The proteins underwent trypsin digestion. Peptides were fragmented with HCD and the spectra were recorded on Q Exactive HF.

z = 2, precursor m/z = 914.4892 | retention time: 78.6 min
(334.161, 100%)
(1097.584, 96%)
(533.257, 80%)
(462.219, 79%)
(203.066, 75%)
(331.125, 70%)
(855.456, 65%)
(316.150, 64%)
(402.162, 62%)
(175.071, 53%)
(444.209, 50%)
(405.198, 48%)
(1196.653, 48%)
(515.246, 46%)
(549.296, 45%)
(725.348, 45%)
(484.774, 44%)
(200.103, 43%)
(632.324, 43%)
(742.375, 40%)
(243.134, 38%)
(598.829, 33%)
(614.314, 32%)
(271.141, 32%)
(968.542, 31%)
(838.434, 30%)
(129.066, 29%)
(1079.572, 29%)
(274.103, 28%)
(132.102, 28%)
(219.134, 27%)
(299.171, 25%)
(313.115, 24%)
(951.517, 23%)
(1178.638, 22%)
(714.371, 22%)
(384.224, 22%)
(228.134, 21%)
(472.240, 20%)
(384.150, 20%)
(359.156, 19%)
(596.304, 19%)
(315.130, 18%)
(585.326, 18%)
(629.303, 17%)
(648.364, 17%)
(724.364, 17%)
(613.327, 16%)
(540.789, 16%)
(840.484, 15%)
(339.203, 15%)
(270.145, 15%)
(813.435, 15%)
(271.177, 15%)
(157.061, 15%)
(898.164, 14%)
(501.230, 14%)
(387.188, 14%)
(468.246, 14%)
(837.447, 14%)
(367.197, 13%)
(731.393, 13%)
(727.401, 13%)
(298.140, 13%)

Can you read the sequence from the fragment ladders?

Precursor at m/z 914.4892 and 2+, hence neutral mass 1826.964 Da.

From a start of water plus a proton (19.018), the y ions read from the C-terminal end:
y1 132.102: +113.084 = L/I
y2 219.134: +87.032 = S
y3 334.161: +115.027 = perhaps D
y4 405.198: +71.037 = A
y5 462.219: +57.021 = G
y6 533.257: +71.038 = A
y7 632.324: +99.067 = V
y8 731.393: +99.069 = V
From the last y ion to the whole peptide (MH+): 1096.58 = an unread stretch

b series from the N-terminal end, starting value H+ (1.007):
b2 200.103: +199.096 = a gap (could be A + Q, in either order)
b3 271.141: +71.038 = A
b4 384.224: +113.083 = L/I
b6 613.327: +229.103 = a gap (could be Q + T, in either order)
b7 742.375: +129.048 = E
b8 855.456: +113.081 = L/I
b9 968.542: +113.086 = L/I
b10 1097.584: +129.042 = E
b11 1196.653: +99.069 = V

So far the sequence reads [199.096]AL[229.103]ELLEVVAGA[115.027]SL, with masses in place of the unread parts. L = Leu or Ile.

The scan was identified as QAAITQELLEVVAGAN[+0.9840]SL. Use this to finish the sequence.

- QA: calculated 199.096, observed 199.096
- TQ: calculated 229.106, observed 229.103
- N[+0.9840]: calculated 115.027, observed 115.027
Calculated mass 1826.963 Da; observed 1826.964 Da.

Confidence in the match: 99%
Peak identities:
ion	m/z
internal AG	129.066
y1+	132.102
internal N[+0.9840]S-CO	175.071
b2+	200.103
internal N[+0.9840]S	203.066
y2+	219.134
internal VAG	228.134
internal EL	243.134
b3+	271.141
internal AN[+0.9840]S	274.103
internal VAGA	299.171
internal AGAN[+0.9840]	315.130
y3-H2O+	316.150
internal GAN[+0.9840]S	331.125
y3+	334.161
internal TQE	359.156
b4-NH3+	367.197
b4+	384.224
y4-H2O+	387.188
y4+	405.198
y5-H2O+	444.209
y5+	462.219
b5-NH3+	468.246
internal ITQE	472.240
y6-H2O+	515.246
y6+	533.257
b6-NH3+	596.304
b6+	613.327
y7-H2O+	614.314
y7+	632.324
y8-NH3+	714.371
b7-H2O+	724.364
b7-NH3+	725.348
y8+	731.393
b7+	742.375
b8-H2O+	837.447
b8-NH3+	838.434
b8+	855.456
b9-NH3+	951.517
b9+	968.542
b10-H2O+	1079.572
b10+	1097.584
b11-H2O+	1178.638
b11+	1196.653